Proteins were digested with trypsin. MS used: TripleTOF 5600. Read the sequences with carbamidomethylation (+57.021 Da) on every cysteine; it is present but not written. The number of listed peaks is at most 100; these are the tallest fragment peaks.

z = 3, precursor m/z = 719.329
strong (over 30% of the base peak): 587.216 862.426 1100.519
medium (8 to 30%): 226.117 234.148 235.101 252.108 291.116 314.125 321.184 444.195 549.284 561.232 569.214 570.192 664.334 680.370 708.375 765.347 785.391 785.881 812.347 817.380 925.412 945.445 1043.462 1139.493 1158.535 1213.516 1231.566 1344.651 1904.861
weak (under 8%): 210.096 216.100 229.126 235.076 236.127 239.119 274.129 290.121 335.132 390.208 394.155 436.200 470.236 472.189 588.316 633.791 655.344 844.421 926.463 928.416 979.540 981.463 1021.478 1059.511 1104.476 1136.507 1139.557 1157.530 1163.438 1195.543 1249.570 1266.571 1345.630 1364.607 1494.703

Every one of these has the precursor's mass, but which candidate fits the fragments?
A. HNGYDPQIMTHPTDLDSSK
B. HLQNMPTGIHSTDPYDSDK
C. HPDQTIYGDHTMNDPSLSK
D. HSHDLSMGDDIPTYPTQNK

Answer: A

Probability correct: 0.99
Peak labels: 210.096 is y4-NH3(2+), 226.117 is internal-PQ, 234.148 is y2, 252.108 is b2, 291.116 is b3-H2O, 335.132 is internal-NGY, 436.200 is y4, 444.195 is a4, 472.189 is b4, 549.284 is y5, 569.214 is b5-H2O, 570.192 is b5-NH3, 587.216 is b5, 785.391 is y14(2+), 812.347 is b7, 844.421 is y8-H2O, 862.426 is y8, 925.412 is b8, 981.463 is y9-H2O, 1100.519 is y10, 1139.493 is b10-H2O, 1231.566 is y11, 1344.651 is y12, 1904.861 is y17